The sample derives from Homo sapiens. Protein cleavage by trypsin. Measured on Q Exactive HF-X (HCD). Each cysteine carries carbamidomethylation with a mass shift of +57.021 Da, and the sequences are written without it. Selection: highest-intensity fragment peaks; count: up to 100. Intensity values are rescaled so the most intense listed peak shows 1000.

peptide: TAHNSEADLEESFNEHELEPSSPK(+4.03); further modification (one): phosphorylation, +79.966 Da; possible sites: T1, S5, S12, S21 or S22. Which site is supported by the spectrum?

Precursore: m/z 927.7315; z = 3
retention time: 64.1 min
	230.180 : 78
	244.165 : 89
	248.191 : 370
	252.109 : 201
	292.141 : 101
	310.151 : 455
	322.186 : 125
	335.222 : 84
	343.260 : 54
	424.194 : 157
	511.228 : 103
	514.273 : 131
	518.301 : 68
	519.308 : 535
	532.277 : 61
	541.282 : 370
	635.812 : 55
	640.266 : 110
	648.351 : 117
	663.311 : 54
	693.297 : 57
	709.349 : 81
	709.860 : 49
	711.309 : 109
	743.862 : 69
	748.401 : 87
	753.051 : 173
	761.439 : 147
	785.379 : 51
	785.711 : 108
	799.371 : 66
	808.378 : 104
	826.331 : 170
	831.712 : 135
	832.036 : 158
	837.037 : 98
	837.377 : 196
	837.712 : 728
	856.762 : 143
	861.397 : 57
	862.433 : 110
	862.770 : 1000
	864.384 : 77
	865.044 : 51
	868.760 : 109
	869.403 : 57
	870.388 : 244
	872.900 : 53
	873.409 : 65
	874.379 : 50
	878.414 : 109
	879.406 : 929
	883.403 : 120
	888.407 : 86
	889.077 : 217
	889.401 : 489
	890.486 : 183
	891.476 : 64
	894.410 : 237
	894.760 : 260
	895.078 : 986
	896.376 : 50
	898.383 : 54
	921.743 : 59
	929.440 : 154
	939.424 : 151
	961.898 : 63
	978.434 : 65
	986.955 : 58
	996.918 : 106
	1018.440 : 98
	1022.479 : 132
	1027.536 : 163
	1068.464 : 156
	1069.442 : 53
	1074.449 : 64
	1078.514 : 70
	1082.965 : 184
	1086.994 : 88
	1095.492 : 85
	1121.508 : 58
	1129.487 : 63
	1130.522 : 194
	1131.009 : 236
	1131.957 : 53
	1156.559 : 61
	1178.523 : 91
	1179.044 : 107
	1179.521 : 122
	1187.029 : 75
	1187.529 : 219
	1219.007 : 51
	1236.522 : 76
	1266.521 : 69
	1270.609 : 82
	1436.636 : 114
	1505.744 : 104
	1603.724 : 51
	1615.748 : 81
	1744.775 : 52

It is S12, and not S5, that fits b8 at 826.331, b9 at 939.424 and b10 at 1068.464. S12 accounts for y5 at 519.308, y8 at 890.486 and y9 at 1027.536, which S21 cannot do. The ions y5 at 519.308, y8 at 890.486 and y9 at 1027.536 fit S12 and not S22. site: S12 | peptide: TAHNSEADLEES(+79.97)FNEHELEPSSPK(+4.03).

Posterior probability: 0.99
Explained peaks:
248.191: y2
335.222: y3
519.308: y5
648.351: y6
761.439: y7
890.486: y8
1027.536: y9
514.273: y9²⁺
1156.559: y10
1270.609: y11
635.812: y11²⁺
709.349: y12²⁺
978.434: y16²⁺
1179.521: y20²⁺
1236.522: y21²⁺
310.151: b3
424.194: b4
511.228: b5
640.266: b6
711.309: b7
826.331: b8
939.424: b9
1068.464: b10
1131.957: b19²⁺
230.180: y2-H2O
743.862: y13-H3PO4²⁺
1615.748: y14-H3PO4
808.378: y14-H3PO4²⁺
1744.775: y15-H3PO4
872.900: y15-H3PO4²⁺
929.440: y16-H3PO4²⁺
986.955: y17-H3PO4²⁺
1022.479: y18-H3PO4²⁺
1086.994: y19-H3PO4²⁺
1130.522: y20-H3PO4²⁺
1187.529: y21-H3PO4²⁺
292.141: b3-H2O
693.297: b7-H2O
1266.521: b12-H3PO4
961.898: b17-H3PO4²⁺
1018.440: b18-H3PO4²⁺
1082.965: b19-H3PO4²⁺
895.078: precursor-H3PO4³⁺
921.743: precursor-H2O³⁺
252.109: internal HN
873.409: y15-H3PO4²⁺ isotope